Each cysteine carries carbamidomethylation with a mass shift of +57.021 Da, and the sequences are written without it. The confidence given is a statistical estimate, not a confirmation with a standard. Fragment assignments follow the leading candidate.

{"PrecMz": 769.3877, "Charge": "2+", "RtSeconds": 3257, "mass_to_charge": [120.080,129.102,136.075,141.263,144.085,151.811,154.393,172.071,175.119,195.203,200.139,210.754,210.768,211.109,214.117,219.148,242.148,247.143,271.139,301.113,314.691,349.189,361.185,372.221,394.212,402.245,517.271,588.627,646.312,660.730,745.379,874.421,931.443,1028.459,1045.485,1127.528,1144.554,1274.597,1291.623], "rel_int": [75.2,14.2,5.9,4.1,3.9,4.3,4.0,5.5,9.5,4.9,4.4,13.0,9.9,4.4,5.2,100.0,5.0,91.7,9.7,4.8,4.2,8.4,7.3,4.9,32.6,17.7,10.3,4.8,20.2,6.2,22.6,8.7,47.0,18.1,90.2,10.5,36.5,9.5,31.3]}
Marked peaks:
219.148,a2
247.143,b2
1045.485,y9
120.080,immonium F
931.443,y8
1144.554,y10
394.212,b3
1291.623,y11
745.379,y6
646.312,y5
1028.459,y9-NH3
402.245,y3
1127.528,y10-NH3
517.271,y4
271.139,int VNG
175.119,y1
1274.597,y11-NH3
874.421,y7
361.185,int FVN
172.071,int NG
214.117,int VN
301.113,int NGE
Best match: FVFVNGEVEDNLR
Match confidence: 99%
Elemental formula: C69H104N18O22; Monoisotopic mass: 1536.7573 Da; Matched intensity: 86%; Cleavages seen: 10 of 12; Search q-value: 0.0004; Protein: Protein disulfide-isomerase (LOC116295368, A0A6P8I2E5); Neutral mass: 1536.761 Da; Cleavage: one end was not made by the enzyme

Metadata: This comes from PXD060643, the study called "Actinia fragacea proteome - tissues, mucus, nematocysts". The sample comes from Actinia fragacea. Sample details: extract: SDT buffer protein extract, trypsin digest. Proteolytic enzyme: trypsin. The peptides were measured on Q Exactive HF.